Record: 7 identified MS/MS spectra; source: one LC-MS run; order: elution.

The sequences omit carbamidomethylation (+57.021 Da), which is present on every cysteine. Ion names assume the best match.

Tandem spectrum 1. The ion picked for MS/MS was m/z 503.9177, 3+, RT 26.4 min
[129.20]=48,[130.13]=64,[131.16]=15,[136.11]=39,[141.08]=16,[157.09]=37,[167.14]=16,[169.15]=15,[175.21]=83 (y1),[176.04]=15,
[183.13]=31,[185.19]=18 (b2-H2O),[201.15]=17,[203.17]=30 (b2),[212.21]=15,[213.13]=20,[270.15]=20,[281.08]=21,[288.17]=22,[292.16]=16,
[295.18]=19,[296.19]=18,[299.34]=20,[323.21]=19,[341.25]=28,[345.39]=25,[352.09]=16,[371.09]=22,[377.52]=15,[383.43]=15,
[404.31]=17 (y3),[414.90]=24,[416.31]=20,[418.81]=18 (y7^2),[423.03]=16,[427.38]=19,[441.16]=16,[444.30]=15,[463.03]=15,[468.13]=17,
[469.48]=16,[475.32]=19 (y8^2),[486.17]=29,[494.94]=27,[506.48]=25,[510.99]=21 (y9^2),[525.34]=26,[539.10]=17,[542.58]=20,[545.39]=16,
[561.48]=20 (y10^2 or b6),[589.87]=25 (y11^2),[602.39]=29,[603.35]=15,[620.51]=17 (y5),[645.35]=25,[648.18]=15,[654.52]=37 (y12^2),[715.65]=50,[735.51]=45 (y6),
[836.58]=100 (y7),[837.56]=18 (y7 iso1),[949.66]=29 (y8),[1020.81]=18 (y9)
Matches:
1. TTEGTALTDDTTKR (99%)
Molecular formula: C60H104N18O27 | Theoretical neutral mass: 1508.7318 Da | Neutral mass: 1508.731 Da

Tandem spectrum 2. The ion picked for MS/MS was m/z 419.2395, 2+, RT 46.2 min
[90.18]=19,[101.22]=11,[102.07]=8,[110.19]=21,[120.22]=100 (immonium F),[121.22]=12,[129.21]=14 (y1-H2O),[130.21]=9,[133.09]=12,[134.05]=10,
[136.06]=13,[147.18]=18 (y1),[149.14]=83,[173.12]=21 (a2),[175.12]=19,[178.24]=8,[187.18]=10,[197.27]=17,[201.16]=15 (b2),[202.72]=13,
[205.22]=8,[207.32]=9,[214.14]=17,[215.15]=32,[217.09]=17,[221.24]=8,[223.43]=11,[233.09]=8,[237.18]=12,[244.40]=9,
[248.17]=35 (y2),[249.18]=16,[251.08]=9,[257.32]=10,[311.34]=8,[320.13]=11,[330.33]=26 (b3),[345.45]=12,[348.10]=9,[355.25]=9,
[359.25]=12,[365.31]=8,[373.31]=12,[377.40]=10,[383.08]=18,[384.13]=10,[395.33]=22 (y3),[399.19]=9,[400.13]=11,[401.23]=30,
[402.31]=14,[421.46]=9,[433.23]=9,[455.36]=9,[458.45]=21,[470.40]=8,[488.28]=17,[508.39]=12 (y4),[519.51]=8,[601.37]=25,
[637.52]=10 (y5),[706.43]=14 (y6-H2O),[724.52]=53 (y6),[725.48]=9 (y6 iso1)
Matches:
1. LSEIFTK (99%)
Molecular formula: C39H64N8O12 | Theoretical neutral mass: 836.4644 Da | Neutral mass: 836.464 Da

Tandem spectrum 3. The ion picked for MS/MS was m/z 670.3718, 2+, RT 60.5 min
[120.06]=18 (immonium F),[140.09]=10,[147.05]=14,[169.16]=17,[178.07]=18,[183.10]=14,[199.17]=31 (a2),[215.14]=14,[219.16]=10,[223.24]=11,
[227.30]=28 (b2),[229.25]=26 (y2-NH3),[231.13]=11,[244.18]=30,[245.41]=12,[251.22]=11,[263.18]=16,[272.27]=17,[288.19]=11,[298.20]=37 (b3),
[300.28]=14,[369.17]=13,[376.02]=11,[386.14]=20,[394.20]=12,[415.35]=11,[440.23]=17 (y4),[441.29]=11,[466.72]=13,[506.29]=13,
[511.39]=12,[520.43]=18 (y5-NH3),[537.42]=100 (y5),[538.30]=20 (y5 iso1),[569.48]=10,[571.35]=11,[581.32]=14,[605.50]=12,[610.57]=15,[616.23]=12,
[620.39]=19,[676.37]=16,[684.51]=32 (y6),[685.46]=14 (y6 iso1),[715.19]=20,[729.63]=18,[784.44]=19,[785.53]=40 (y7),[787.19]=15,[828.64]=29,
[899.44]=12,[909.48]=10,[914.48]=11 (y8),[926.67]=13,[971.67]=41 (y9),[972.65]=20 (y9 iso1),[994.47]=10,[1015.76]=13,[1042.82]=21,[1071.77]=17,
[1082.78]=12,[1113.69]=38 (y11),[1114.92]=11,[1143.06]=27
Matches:
1. LLAAGETFPPPAR (99%)
Molecular formula: C62H98N16O17 | Theoretical neutral mass: 1338.7296 Da | Neutral mass: 1338.729 Da

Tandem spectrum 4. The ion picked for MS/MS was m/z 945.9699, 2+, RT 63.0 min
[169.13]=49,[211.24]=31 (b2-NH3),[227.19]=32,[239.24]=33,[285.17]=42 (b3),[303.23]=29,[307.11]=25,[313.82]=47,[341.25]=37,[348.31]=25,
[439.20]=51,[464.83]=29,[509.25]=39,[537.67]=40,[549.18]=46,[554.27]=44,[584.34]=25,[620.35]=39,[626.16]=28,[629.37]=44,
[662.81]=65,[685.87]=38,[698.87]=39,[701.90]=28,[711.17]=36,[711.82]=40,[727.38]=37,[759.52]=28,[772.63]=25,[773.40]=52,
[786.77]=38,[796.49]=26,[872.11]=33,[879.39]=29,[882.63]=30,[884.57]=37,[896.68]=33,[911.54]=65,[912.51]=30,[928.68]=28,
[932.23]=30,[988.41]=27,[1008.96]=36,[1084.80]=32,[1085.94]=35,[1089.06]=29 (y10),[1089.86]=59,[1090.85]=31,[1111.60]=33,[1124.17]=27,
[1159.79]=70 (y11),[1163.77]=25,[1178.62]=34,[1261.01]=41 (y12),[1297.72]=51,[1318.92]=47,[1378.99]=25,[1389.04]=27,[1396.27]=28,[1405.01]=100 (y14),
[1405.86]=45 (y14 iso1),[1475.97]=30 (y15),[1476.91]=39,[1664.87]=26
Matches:
1. INGMASGTANQDVTALTAR (90%)
Molecular formula: C76H131N25O29S | Theoretical neutral mass: 1889.9265 Da | Neutral mass: 1889.925 Da

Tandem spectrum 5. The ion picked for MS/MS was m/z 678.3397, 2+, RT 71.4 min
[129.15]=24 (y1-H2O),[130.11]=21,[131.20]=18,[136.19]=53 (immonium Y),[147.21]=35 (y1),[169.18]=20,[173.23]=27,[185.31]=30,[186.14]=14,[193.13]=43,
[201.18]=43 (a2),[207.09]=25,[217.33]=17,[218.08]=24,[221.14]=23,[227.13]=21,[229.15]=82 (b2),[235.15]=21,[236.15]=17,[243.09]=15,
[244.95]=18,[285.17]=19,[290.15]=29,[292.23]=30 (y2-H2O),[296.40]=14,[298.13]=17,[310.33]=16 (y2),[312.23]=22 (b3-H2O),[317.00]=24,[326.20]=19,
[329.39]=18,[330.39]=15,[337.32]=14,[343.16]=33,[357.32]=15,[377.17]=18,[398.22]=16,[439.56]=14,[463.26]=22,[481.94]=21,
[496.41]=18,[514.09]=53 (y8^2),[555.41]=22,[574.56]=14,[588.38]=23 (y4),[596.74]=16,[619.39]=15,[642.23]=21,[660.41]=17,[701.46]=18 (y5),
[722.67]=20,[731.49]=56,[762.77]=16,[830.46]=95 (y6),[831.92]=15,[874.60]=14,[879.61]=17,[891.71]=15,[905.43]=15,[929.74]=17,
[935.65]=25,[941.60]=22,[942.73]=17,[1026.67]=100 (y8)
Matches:
1. IDTPVEIDYYK (99%)
Molecular formula: C63H94N12O21 | Theoretical neutral mass: 1354.6656 Da | Neutral mass: 1354.665 Da

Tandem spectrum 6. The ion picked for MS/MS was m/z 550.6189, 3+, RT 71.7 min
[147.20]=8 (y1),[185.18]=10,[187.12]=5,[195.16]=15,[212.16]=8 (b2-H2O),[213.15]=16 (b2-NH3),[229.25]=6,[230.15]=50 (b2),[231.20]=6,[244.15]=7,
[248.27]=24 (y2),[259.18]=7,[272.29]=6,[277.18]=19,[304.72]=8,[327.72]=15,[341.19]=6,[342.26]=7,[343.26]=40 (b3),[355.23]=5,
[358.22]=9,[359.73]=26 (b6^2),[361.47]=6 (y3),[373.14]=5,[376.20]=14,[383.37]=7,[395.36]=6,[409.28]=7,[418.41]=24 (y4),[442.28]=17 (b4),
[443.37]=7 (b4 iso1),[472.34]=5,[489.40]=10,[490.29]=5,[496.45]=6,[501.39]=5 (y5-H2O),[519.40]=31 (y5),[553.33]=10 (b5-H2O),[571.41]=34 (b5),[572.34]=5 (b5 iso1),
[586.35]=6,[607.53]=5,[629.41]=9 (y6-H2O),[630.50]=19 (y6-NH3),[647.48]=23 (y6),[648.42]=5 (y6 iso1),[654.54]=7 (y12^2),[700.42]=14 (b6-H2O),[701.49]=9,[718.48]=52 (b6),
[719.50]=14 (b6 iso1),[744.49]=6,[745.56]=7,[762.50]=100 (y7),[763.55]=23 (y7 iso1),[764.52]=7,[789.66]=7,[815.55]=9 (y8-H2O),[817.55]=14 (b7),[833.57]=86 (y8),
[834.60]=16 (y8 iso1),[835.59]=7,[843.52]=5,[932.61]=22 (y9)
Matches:
1. TQLVEM[Oxidation]VADQTGLTK (99%)
Molecular formula: C69H120N18O26S | Theoretical neutral mass: 1648.8342 Da | Neutral mass: 1648.835 Da

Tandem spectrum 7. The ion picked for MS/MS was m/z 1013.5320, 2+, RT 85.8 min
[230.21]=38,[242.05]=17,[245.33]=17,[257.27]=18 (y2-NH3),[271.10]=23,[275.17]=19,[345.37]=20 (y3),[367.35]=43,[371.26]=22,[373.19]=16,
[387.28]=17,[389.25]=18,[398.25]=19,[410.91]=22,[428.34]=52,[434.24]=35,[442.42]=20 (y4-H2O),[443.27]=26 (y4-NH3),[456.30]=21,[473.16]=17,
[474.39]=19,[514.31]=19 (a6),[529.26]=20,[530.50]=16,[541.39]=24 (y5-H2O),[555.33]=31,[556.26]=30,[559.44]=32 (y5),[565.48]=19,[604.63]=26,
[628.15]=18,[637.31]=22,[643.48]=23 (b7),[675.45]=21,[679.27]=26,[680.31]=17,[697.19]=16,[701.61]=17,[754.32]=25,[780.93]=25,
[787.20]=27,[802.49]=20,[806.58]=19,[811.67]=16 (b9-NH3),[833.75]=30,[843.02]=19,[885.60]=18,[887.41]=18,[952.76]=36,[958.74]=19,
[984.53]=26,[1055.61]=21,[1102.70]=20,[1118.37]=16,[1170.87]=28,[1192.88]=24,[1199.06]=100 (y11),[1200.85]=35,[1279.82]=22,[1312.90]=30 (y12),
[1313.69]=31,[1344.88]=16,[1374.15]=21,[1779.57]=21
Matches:
1. IVSGGQTANPSVQDIVDAVR (90%)
Molecular formula: C85H144N26O31 | Theoretical neutral mass: 2025.0491 Da | Neutral mass: 2025.049 Da

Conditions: Proteolysis: trypsin. The experiment used HCD for fragmentation. Expect fragment mass errors of up to 0.5 m/z.